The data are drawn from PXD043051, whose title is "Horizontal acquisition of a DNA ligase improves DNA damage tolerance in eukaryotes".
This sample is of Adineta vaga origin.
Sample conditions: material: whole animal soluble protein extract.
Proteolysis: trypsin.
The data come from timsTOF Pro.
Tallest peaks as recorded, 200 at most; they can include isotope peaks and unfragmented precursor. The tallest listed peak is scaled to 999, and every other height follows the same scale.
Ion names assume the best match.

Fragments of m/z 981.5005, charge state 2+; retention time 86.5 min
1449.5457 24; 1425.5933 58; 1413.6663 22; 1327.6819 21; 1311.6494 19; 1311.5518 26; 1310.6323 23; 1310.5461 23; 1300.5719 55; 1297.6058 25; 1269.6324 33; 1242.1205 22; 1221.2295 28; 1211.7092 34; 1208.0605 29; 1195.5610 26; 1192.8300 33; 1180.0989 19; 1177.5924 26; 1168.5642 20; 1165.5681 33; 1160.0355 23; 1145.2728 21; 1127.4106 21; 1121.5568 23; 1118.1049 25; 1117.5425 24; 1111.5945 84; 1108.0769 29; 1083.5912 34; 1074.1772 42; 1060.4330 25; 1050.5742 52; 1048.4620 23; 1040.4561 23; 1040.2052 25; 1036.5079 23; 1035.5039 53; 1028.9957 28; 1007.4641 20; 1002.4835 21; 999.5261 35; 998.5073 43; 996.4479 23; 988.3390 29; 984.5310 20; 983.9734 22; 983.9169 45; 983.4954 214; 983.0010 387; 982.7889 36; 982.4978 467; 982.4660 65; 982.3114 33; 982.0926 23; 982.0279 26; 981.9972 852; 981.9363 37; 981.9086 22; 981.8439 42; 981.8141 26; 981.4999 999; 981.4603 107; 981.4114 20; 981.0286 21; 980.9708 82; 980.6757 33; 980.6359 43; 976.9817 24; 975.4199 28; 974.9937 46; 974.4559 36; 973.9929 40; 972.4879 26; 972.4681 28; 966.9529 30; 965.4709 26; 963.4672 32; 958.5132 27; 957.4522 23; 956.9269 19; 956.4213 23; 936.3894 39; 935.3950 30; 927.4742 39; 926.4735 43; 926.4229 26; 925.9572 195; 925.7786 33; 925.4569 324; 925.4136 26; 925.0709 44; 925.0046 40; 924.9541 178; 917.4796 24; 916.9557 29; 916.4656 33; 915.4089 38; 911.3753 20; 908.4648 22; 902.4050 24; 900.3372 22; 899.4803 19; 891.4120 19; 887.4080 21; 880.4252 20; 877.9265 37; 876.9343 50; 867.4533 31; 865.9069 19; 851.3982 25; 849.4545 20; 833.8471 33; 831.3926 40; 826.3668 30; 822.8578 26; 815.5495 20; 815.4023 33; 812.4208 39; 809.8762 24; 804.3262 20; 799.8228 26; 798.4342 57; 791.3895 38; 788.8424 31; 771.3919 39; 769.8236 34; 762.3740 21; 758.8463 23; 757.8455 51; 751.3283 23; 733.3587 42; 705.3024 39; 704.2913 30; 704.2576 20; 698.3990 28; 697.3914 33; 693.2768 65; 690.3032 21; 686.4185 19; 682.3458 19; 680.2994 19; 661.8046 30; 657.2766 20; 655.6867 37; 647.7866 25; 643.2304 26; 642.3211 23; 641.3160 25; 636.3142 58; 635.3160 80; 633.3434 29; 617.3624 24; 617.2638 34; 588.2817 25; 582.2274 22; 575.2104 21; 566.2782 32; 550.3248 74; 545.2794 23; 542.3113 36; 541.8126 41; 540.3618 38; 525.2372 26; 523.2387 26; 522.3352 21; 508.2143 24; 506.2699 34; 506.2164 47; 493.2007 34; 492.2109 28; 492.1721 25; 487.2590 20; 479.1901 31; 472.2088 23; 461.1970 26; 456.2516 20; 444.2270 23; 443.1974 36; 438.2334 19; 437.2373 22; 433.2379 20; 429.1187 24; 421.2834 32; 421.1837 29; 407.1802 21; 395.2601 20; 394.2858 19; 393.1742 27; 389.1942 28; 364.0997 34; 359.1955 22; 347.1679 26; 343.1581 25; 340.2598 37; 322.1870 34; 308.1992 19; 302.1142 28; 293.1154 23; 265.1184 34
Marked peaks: 322.19 y2 +FR, 635.32 y5 +SPE, 851.40 y7 +TD, 1035.50 y9 +AL, 924.95 y16(2+), 308.20 b3 +LPP, 421.28 b4 +L, 550.32 b5 +E, 697.39 b6 +F, 798.43 b7 +T, 998.51 b9 +EA, 1111.59 b10 +L, 1327.68 b12 +TD, 972.49 parent-18(2+), 981.50 parent(2+), 636.31 y5 iso1, 698.40 b6 iso1, 1036.51 y9 iso1
Peptide candidates: {"LPPLEFTEALTDSPEFR": "99%"}
Modified residues: none | Calculated mass: 1960.9782 Da | Explained intensity: 20% | Bonds covered: 11 of 16 | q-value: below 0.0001 | Order not fixed by the main ion series: T11-D12, S13-E15, F16-R17